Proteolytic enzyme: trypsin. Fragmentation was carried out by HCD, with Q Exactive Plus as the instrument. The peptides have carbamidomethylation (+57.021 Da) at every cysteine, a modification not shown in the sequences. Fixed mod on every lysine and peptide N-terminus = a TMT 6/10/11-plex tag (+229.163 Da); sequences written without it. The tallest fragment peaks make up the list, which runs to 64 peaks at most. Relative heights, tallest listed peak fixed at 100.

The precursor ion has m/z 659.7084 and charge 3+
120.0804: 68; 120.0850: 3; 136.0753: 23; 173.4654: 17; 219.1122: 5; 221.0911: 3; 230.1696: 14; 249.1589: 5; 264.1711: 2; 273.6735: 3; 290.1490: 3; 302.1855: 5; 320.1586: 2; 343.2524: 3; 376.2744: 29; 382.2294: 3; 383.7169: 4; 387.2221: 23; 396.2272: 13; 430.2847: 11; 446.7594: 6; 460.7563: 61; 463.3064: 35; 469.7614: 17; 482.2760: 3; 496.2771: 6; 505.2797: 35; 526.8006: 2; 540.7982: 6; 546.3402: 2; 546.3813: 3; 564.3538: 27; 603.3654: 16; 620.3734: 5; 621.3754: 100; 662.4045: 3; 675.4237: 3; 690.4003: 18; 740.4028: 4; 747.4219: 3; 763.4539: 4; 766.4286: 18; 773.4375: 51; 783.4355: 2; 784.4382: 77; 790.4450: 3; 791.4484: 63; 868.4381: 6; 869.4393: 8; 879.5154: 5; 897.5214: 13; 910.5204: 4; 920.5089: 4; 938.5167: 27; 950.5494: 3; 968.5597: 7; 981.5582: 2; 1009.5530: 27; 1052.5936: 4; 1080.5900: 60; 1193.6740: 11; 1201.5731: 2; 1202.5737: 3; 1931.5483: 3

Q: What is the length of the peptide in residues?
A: A total of 14 residues.

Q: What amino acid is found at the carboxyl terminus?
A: That is lysine (K).

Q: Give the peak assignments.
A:
m/z 621.3754: y4
m/z 784.4382: y5
m/z 120.0804: Imm-F
m/z 791.4484: b5
m/z 1080.5900: b8
m/z 773.4375: b5-H2O
m/z 463.3064: y2
m/z 376.2744: y1
m/z 564.3538: y3
m/z 938.5167: b6
m/z 1009.5530: b7
m/z 136.0753: Imm-Y
m/z 766.4286: y5-H2O
m/z 690.4003: b4
m/z 603.3654: y4-H2O
m/z 230.1696: whole tag
m/z 897.5214: y6
m/z 430.2847: b2
m/z 1193.6740: b9
m/z 968.5597: y7
m/z 302.1855: y4-H2O 2+
m/z 879.5154: y6-H2O
m/z 219.1122: int. FA
m/z 383.7169: y5-H2O 2+
m/z 1052.5936: a8
m/z 910.5204: a6
m/z 920.5089: b6-H2O
m/z 763.4539: a5
m/z 221.0911: int. YG
m/z 343.2524: b1
m/z 950.5494: y7-H2O
m/z 290.1490: int. FAA
m/z 662.4045: a4
m/z 273.6735: y3-H2O 2+
m/z 981.5582: a7
m/z 546.3402: y3-H2O
m/z 320.1586: int. TFA

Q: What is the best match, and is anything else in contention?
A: LSPYTFAALYGTSK
Certainty: 99%
Next best: none
Further peaks fit a co-eluting peptide: GFAYAEFADVEGLK/3 at m/z 659.02, with y3 546.3813, y4 675.4237, b6 868.4381, b9 1201.5731